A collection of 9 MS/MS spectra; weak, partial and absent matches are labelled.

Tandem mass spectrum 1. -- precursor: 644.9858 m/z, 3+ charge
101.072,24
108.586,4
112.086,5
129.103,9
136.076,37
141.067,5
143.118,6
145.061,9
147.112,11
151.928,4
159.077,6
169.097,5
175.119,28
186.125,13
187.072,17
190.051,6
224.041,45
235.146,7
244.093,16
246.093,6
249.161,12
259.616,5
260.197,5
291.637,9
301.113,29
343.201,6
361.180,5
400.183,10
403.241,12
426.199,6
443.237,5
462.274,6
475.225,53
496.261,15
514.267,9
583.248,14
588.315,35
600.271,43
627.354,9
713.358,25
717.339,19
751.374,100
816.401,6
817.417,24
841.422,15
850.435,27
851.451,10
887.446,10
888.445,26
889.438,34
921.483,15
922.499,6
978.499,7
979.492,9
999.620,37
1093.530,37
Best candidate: QAREDIQNGAVYINGER
Estimated probability: 99%
Molecular formula: C80H129N27O29 | Calculated mass: 1931.9450 Da
Peak annotations:
175.119 → y1
361.180 → y3
475.225 → y4
588.315 → y5
751.374 → y6
850.435 → y7
921.483 → y8
978.499 → y9
600.271 → b5
713.358 → b6
841.422 → b7
583.248 → b5-NH3
291.637 → b5-H2O++
101.072 → a1
159.077 → GE-CO internal
187.072 → GE internal
301.113 → NGE internal
112.086 → imm. R-NH3
136.076 → imm. Y

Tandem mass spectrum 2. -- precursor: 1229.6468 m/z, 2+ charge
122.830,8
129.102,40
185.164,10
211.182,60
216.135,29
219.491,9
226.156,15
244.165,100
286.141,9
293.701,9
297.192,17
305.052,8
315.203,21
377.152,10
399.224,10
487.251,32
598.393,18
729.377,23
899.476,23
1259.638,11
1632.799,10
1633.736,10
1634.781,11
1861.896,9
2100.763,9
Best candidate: SKVIGIDLGTTNSC[+71.0371]VAVLEGGEPK
Estimated probability: 90%
Peak annotations:
244.165 → y2
487.251 → y5
729.377 → y7
899.476 → y9
1259.638 → y12
1632.799 → y16
216.135 → b2
315.203 → b3
598.393 → b6
129.102 → y1-H2O
226.156 → y2-H2O
297.192 → b3-H2O
286.141 → GID internal
399.224 → IGID internal

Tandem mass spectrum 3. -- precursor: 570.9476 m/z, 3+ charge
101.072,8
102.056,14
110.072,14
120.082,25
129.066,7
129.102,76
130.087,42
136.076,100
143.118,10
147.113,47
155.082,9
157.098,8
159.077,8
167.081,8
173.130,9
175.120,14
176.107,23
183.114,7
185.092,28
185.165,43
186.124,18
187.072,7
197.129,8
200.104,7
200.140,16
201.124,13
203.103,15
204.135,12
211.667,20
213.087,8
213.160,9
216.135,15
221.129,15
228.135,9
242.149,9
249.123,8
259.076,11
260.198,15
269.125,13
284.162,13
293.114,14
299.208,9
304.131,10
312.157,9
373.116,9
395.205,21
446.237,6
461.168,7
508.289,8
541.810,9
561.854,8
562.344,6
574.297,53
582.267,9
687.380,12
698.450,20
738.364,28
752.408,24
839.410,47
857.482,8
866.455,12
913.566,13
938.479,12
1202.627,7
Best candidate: FTPGNC[+71.0371]YGLIGANGAGK
Estimated probability: 90%
Peak annotations:
147.113 → y1
204.135 → y2
446.237 → y5
574.297 → y7
687.380 → y8
857.482 → y10
249.123 → b2
129.102 → y1-H2O
130.087 → y1-NH3
186.124 → y2-H2O
221.129 → a2
242.149 → IGA internal
269.125 → PGN internal
120.082 → imm. F
136.076 → imm. Y

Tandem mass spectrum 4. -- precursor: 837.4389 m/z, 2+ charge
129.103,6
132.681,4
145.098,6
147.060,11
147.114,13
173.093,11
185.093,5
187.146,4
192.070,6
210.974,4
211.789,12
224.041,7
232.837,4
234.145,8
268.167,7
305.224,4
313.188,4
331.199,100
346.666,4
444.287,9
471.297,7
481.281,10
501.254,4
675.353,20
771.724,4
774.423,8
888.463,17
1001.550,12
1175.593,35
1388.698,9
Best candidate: ATLGGVC[+71.0371]LNVGC[+71.0371]IPSK
Estimated probability: 90%
Peak annotations:
147.114 → y1
234.145 → y2
331.199 → y3
444.287 → y4
675.353 → y6
774.423 → y7
888.463 → y8
1001.550 → y9
1175.593 → y10
1388.698 → y13
173.093 → b2
129.103 → y1-H2O
313.188 → y3-H2O
268.167 → b3-H2O
481.281 → b6-H2O
145.098 → a2
185.093 → PS internal
501.254 → VC[+71.0371]LN internal

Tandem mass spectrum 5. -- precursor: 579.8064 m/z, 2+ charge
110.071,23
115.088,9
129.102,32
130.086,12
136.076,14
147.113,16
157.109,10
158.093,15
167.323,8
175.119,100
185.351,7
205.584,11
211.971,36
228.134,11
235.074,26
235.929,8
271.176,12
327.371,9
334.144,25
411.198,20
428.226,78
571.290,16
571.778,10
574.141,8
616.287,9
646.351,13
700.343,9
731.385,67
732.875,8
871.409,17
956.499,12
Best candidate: RGVDMGPSAIR
Estimated probability: 90%
Molecular formula: C47H83N17O15S | Calculated mass: 1157.5975 Da
Peak annotations:
175.119 → y1
731.385 → y7
428.226 → b4
616.287 → b6
871.409 → b9
157.109 → y1-H2O
158.093 → y1-NH3
271.176 → y2-NH3
411.198 → b4-NH3
571.290 → parent-NH3++

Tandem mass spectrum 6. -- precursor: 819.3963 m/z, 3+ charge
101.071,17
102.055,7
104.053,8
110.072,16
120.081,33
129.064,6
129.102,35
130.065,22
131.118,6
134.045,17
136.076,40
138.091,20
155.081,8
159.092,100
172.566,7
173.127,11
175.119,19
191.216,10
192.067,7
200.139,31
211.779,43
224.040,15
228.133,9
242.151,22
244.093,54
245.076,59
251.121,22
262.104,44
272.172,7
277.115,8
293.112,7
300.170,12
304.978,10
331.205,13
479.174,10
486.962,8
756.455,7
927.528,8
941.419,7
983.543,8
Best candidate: KTLENLLDMHQTGGDIEWLQD
Estimated probability: 60%
Alternative assignments: anything else (confidence 40%)
Peak annotations:
134.045 → y1
262.104 → y2
927.528 → b8
244.093 → y2-H2O
245.076 → y2-NH3
228.133 → b4-NH3++
101.071 → imm. Q
102.055 → imm. E
104.053 → imm. M
110.072 → imm. H
159.092 → imm. W

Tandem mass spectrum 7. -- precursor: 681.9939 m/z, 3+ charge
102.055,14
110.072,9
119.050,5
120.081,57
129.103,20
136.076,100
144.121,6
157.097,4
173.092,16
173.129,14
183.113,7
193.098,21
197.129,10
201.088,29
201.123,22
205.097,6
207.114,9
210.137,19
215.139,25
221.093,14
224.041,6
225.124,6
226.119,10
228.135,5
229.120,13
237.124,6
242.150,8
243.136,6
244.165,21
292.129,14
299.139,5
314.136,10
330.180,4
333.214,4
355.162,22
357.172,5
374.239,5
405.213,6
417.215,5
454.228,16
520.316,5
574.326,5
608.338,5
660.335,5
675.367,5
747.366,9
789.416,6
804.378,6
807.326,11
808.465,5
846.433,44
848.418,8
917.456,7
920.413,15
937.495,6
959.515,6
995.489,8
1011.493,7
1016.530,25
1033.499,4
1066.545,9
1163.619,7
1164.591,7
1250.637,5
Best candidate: EHETFYIIYTSGSTGNPK
Estimated probability: 90%
Molecular formula: C92H134N22O31 | Calculated mass: 2042.9585 Da
Peak annotations:
244.165 → y2
660.335 → y7
747.366 → y8
848.418 → y9
1011.493 → y10
807.326 → b6
920.413 → b7
1033.499 → b8
129.103 → y1-H2O
102.055 → a1
110.072 → imm. H
120.081 → imm. F
136.076 → imm. Y

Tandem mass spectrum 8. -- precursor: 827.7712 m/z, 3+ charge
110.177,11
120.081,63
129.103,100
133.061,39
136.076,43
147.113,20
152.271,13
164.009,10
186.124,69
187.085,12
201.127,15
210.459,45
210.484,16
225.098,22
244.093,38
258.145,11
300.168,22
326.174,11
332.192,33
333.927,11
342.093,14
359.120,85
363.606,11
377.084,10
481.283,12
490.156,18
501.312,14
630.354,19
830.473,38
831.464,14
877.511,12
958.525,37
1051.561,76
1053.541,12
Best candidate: GKNVVGTYSIEEFVQSLETPRK
Estimated probability: 90%
Molecular formula: C110H177N29O36 | Calculated mass: 2480.2911 Da
Peak annotations:
147.113 → y1
501.312 → y4
630.354 → y5
830.473 → y7
958.525 → y8
186.124 → b2
300.168 → b3
129.103 → y1-H2O
481.283 → b5-NH3
258.145 → VGT internal
120.081 → imm. F
136.076 → imm. Y

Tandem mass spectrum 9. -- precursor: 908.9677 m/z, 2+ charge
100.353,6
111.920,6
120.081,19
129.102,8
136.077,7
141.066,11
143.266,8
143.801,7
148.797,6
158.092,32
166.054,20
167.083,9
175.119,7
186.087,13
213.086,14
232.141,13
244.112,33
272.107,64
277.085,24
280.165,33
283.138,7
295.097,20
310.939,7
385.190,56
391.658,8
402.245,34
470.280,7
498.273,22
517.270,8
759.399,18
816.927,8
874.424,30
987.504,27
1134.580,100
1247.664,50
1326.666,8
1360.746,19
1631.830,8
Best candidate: NAPC[+71.0371]LIFIDEIDAVGR
Estimated probability: 90%
Peak annotations:
175.119 → y1
232.141 → y2
402.245 → y4
517.270 → y5
759.399 → y7
874.424 → y8
987.504 → y9
1134.580 → y10
1247.664 → y11
1360.746 → y12
1631.830 → y14
186.087 → b2
283.138 → b3
158.092 → a2
244.112 → PC[+71.0371]-CO internal
272.107 → PC[+71.0371] internal
385.190 → PC[+71.0371]L internal
498.273 → PC[+71.0371]LI internal
120.081 → imm. F

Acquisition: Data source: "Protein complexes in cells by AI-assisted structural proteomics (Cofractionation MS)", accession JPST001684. Source organism: Bacillus subtilis subsp. subtilis str. 168. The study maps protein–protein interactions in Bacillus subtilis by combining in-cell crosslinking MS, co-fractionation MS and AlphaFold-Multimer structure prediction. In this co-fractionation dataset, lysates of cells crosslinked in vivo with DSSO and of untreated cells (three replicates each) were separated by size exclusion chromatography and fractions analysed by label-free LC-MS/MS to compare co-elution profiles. For digestion, trypsin was used. The peptides were measured on Q Exactive.